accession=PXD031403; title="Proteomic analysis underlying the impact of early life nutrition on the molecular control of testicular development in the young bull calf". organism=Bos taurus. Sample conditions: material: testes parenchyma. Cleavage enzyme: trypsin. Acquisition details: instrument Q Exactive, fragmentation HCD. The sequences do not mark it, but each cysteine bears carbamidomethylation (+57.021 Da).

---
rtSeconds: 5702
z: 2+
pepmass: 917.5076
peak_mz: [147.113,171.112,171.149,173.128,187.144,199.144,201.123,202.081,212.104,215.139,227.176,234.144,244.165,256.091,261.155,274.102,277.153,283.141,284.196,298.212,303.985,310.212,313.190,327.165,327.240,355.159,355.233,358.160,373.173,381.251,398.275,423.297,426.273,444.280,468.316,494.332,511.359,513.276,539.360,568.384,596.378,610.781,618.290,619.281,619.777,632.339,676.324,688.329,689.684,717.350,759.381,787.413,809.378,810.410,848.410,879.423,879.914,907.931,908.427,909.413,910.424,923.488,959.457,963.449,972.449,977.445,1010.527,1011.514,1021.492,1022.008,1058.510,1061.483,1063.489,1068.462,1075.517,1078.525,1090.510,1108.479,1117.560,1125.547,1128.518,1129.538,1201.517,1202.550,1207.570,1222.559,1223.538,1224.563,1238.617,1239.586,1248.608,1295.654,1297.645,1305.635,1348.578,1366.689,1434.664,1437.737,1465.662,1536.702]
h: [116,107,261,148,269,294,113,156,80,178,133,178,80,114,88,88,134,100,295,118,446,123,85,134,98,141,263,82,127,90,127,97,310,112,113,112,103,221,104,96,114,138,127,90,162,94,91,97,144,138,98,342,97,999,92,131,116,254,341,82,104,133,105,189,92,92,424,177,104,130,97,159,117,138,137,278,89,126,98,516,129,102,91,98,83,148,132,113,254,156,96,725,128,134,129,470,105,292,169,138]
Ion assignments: y5 513.28; y8 +PAE 810.41; y9 +L 923.49; y10 +S 1010.53; y11 +D 1125.55; y12 +L 1238.62; y13 +G 1295.65; y14 +A 1366.69; y15 +A 1437.74; b2 +LG 171.11; b3 +L 284.20; b5 +LA 468.32; b6 +A 539.36; b7 +G 596.38; a6 511.36; a7 568.38; LLA internal 298.21; GLLA internal 355.23; GLDS internal 373.17
Matches:
1. LGLLAAGLDSLPAESPGPR | 0.99
Chemical formula: C81H136N22O26 | Precursor mass error: +0.6 ppm | Explained intensity: 33% | Cleavages seen: 11 of 18 | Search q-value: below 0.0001 | Observed mass: 1833.001 Da | Residues the ladder does not order: L1-G2, P12-E14, S15-R19